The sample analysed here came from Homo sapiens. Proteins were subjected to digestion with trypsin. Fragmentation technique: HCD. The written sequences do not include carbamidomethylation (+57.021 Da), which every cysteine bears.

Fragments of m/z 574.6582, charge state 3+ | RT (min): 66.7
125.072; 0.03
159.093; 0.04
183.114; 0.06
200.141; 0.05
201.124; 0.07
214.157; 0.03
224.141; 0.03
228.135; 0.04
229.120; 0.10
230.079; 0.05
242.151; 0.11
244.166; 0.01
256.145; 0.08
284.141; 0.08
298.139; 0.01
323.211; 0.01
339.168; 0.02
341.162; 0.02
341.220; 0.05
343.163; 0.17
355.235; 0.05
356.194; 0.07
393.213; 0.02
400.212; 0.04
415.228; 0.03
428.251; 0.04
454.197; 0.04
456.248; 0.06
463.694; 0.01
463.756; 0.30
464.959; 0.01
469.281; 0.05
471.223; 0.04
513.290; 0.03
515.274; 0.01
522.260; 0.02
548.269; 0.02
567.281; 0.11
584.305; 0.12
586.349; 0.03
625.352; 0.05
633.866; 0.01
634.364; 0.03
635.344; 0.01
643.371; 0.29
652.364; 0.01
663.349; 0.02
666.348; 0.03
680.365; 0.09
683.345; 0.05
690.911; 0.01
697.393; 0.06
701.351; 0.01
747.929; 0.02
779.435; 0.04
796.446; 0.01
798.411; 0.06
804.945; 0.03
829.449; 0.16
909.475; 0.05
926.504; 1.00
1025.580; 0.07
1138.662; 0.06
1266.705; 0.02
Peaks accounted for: 244.17: y(2) | 586.35: y(4) | 643.37: y(5) | 829.45: y(6) | 415.23: y(6)++ | 926.50: y(7) | 463.76: y(7)++ | 1025.58: y(8) | 513.29: y(8)++ | 1138.66: y(9) | 1266.71: y(10) | 633.87: y(10)++ | 804.95: y(13)++ | 229.12: b(2) | 343.16: b(3) | 456.25: b(4) | 584.31: b(5) | 697.39: b(6) | 909.48: y(7)-NH3 | 625.35: y(10)-NH3++ | 567.28: b(5)-NH3 | 680.37: b(6)-NH3 | 779.44: b(7)-NH3 | 201.12: a(2) | 428.25: a(4) | 200.14: internal-NL-CO | 214.16: internal-LQ-CO | 228.14: internal-NL | 230.08: internal-DN | 242.15: internal-LQ | 256.15: internal-PW-CO | 284.14: internal-PW | 341.16: internal-PWG | 341.22: internal-QLV | 355.24: internal-LQL | 356.19: internal-NLQ | 400.21: internal-GWR | 469.28: internal-NLQL | 471.22: internal-DNLQ | 683.35: internal-PWGWR | 159.09: immonium W
Plausible peptides:
#1 LDNLQLVPWGWRPK: 99%
Mods: none
Calculated monoisotopic mass: 1720.9413 Da
Bond coverage: 11 of 13
Species: Homo sapiens
Precursor neutral mass: 1720.953 Da
Residues the ladder does not order: W11-R12, P13-K14